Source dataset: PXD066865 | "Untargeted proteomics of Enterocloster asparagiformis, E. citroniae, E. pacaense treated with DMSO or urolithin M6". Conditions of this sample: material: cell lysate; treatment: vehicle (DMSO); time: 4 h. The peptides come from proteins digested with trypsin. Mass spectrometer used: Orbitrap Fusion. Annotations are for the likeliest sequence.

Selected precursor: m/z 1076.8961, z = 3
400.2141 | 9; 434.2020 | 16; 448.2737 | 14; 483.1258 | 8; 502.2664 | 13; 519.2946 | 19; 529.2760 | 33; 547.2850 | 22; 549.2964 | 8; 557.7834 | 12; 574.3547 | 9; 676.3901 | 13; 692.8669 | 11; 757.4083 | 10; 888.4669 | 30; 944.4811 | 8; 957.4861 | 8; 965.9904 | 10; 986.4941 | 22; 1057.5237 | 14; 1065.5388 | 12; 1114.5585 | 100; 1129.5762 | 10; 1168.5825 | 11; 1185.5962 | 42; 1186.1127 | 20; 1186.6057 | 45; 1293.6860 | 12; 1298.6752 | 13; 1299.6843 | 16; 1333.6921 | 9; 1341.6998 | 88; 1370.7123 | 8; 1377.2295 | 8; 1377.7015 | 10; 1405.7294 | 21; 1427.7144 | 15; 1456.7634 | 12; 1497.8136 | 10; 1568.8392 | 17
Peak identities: y_10 (1114.5585), y_25(2+) (1341.6998), y_22(2+)+i (1186.6057), y_11 (1185.5962), b_6-H2O (529.2760), y_8 (888.4669), b_6 (547.2850), y_27(2+) (1405.7294), y_22(2+) (1186.1127), a_6 (519.2946), y_12+i (1299.6843), y_4 (448.2737), y_12 (1298.6752), y_6 (676.3901), y_10(2+) (557.7834), y_11-NH3 (1168.5825), b_19(2+) (965.9904), y_21(2+) (1129.5762), b_26(2+) (1333.6921), y_26(2+) (1377.2295), b_19-NH3(2+) (957.4861)
Ranked matches: {"LGFTGAPTILEGDRAFVNALAPEPDLDSLTK": "high"}
Modifications: none | Mass error: -1.5 ppm | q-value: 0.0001 | Protein match: MmgE/PrpD family protein (CLOSTASPAR_01198, C0CW45) | Protein positions: 225-255 | Measured neutral mass: 3227.666 Da